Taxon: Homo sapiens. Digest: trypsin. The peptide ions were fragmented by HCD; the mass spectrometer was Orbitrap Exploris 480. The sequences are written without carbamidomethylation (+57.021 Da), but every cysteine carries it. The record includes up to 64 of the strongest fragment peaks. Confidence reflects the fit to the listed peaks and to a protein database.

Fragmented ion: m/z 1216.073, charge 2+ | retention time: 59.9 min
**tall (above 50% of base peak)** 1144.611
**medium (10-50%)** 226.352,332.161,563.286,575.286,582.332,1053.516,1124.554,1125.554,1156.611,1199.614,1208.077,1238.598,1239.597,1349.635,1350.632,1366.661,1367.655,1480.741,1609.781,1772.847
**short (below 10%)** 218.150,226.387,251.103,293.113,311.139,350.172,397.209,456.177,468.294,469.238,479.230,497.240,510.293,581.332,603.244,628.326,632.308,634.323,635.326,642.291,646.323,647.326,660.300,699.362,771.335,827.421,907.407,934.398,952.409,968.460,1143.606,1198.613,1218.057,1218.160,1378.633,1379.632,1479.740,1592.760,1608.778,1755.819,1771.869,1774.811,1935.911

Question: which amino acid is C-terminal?
K, that is, lysine.

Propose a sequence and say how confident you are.
YSVFYYEIQNAPEQACHLAK
Probability correct: 99%

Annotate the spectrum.
y2 (218.150); y4 (468.294); y5 (628.326); y6 (699.362); y7 (827.421); y9 (1053.516); y10 (1124.554); y11 (1238.598); y12 (1366.661); y13 (1479.740); y14 (1608.778); b2 (251.103); b3 (350.172); b4 (497.240); b5 (660.300); b7 (952.409); b11 (1378.633); y12-NH3 (1349.635); b3-H2O (332.161); b4-H2O (479.230); b5-H2O (642.291); b7-H2O (934.398); a5 (632.308); a11 (1350.632); internal YYE (456.177); internal FYYE (603.244); y10 13C (1125.554); y11 13C (1239.597); y12 13C (1367.655); b11 13C (1379.632); y14 13C (1609.781)